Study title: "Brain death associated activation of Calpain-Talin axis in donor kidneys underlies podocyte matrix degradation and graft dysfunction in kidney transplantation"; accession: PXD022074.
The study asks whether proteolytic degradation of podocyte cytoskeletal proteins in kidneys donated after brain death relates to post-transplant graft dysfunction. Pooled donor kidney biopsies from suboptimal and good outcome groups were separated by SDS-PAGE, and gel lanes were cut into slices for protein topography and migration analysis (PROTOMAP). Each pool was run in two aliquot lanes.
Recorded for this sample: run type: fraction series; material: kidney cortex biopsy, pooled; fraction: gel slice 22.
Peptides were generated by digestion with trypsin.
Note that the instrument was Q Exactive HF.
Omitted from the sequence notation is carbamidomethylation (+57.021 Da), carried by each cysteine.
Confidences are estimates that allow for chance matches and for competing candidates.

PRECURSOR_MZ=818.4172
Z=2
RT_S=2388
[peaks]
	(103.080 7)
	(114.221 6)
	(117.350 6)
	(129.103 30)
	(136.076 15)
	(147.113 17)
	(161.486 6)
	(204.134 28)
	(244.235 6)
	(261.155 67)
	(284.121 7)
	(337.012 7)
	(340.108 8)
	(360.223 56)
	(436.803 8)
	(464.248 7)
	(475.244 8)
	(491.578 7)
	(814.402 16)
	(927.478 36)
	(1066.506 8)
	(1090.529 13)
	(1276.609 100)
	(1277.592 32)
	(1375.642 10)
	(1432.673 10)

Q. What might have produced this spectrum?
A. {"NRVQNMALYADVGGK": "almost certain, 99%"}

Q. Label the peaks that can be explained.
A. 147.11 y(1) | 204.13 y(2) | 261.16 y(3) | 360.22 y(4) | 475.24 y(5) | 814.40 b(7) | 927.48 b(8) | 464.25 b(8)(2+) | 1090.53 b(9) | 1276.61 b(11) | 1432.67 b(13) | 129.10 y(1)-H2O | 136.08 immonium Y

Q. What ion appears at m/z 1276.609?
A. At m/z 1276.609 the ion is b(11), which denotes the first 11 residues (NRVQNMALYAD), charge 1+.

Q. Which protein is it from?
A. Translocon-associated protein subunit delta (SSR4, P51571), residues 59 to 73.

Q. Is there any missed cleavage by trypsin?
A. After R2; 1 in total.

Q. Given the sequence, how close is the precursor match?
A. Calculation gives m/z 818.4172, hence an error of 0.0 ppm.